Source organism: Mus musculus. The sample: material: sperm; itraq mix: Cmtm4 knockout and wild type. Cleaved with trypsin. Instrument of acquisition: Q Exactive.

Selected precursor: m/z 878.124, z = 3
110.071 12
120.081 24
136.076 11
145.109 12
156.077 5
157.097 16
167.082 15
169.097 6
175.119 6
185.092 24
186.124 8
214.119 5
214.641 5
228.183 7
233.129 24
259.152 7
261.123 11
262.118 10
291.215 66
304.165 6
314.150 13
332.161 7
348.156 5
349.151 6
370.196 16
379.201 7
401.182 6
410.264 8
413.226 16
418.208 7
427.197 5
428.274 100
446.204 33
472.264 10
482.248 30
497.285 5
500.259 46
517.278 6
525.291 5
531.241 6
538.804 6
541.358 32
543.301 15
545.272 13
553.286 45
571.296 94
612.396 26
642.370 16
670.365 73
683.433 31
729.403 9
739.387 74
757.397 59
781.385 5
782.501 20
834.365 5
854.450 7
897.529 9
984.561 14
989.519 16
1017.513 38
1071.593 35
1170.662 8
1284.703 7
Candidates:
1) (itraq4)-GGPGSAVSPYPSFNVSSDVAALHK(itraq4) [secure, 99%]
Modifications: an iTRAQ 4-plex tag on the N-terminus and an iTRAQ 4-plex tag on K24
Calculated monoisotopic mass: 2631.3537 Da
Share of listed intensity explained: 92%
Cleavages seen: 19 of 23
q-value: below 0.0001
Species: Mus musculus
Observed mass: 2631.350 Da
Interpreted peaks:
* 428.274 = y2
* 571.296 = b6
* 739.387 = b8-18
* 670.365 = b7
* 291.215 = y1
* 757.397 = b8
* 500.259 = b5
* 553.286 = b6-18
* 1017.513 = b10
* 1071.593 = y9
* 446.204 = internal-PSFN
* 541.358 = y3
* 683.433 = y5
* 482.248 = b5-18
* 612.396 = y4
* 120.081 = Imm-F
* 185.092 = internal-SP
* 233.129 = internal-PY-28
* 782.501 = y6
* 989.519 = a10
* 413.226 = b4
* 642.370 = a7
* 157.097 = internal-SP-28
* 543.301 = a6
* 167.082 = internal-SP-18
* 984.561 = y8
* 545.272 = internal-PSFNV
* 314.150 = internal-PSF-18
* 110.071 = Imm-H
* 145.109 = intact tag
* 136.076 = Imm-Y
* 261.123 = internal-PY
* 262.118 = internal-FN
* 472.264 = a5
* 897.529 = y7
* 729.403 = a8
* 410.264 = y2-18
* 1170.662 = y10
* 186.124 = internal-NV-28
* 259.152 = b2
* 1284.703 = y11
* 332.161 = internal-PSF
* 854.450 = b9
* 349.151 = internal-SFN
* 348.156 = internal-SPY
* 214.641 = y2(2+)
* 214.119 = internal-NV